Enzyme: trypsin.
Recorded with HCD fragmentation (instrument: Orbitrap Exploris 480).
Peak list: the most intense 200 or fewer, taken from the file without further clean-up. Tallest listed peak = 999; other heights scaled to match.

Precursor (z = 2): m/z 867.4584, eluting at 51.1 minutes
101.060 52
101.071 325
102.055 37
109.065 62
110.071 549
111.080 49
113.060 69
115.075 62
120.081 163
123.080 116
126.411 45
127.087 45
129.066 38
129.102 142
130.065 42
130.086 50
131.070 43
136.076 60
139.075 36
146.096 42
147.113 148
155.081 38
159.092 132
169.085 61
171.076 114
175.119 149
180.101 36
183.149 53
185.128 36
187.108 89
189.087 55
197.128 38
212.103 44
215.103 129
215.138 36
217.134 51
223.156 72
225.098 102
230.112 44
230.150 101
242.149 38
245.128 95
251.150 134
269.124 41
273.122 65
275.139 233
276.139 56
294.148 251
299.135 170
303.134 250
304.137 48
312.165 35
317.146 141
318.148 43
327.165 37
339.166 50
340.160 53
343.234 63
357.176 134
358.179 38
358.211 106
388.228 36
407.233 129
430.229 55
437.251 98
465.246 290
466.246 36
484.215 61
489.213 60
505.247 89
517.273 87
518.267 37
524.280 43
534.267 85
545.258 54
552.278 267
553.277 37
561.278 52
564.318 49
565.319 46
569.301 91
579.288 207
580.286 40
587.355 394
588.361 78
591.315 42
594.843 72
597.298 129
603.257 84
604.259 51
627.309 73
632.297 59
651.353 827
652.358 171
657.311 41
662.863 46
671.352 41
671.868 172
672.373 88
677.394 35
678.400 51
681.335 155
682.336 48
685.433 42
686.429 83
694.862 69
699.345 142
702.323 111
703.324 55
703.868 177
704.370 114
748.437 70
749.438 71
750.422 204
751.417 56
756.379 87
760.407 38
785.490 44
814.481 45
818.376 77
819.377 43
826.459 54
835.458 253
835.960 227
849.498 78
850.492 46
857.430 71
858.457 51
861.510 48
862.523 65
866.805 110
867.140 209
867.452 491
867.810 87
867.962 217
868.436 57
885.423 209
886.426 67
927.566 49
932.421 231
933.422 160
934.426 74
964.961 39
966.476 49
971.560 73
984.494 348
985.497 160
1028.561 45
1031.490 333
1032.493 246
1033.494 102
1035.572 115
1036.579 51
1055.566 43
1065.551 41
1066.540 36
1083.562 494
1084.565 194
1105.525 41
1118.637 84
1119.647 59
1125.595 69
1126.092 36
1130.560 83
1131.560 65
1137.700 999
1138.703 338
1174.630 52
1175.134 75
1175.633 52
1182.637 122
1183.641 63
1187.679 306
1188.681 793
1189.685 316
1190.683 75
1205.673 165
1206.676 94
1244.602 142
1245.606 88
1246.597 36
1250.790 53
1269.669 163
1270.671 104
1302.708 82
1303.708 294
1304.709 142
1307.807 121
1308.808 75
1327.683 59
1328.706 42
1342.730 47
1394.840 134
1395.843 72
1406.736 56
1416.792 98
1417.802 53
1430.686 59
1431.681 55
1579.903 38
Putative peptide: DVIHSFWVVPFLM[+15.9949]K, probability 99%
Calculated mass: 1732.9011 Da
Precursor error: +0.7 ppm
Share of listed intensity explained: 43%
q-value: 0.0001
Neutral mass: 1732.902 Da
Annotated peaks:
110.071: immonium H
120.081: immonium F
129.102: y1-H2O
130.086: y1-NH3
147.113: y1
159.092: immonium W
187.108: a2
215.103: b2
230.150: y2-CH4SO
276.139: y2-H2O
294.148: y2
343.234: y3-CH4SO
358.211: int PFL
407.233: y3
437.251: a4
465.246: b4
466.246: b4 isotope
505.247: int PFLM[+15.9949]
524.280: a5
534.267: b5-H2O
552.278: b5
553.277: b5 isotope
587.355: y5-CH4SO
588.361: y5-CH4SO isotope
651.353: y5
652.358: y5 isotope
671.352: a6
671.868: y11-CH4SO++
672.373: y11-CH4SO++ isotope
681.335: b6-H2O
682.336: b6-H2O isotope
694.862: y11-H2O++
699.345: b6
703.868: y11++
704.370: y11++ isotope
750.422: y6
760.407: y12++
785.490: y7-CH4SO
835.458: prec-CH4SO++
835.960: prec-CH4SO++ isotope
849.498: y7
857.430: a7
858.457: prec-H2O++
867.452: prec++
885.423: b7
886.426: b7 isotope
966.476: b8-H2O
984.494: b8
985.497: b8 isotope
1035.572: y8
1036.579: y8 isotope
1055.566: a9
1065.551: b9-H2O
1083.562: b9
1084.565: b9 isotope
1118.637: y9-CH4SO
1119.647: y9-CH4SO isotope
1182.637: y9
1183.641: y9 isotope
1205.673: y10-CH4SO
1206.676: y10-CH4SO isotope
1269.669: y10
1270.671: y10 isotope
1327.683: b11
1342.730: y11-CH4SO
1406.736: y11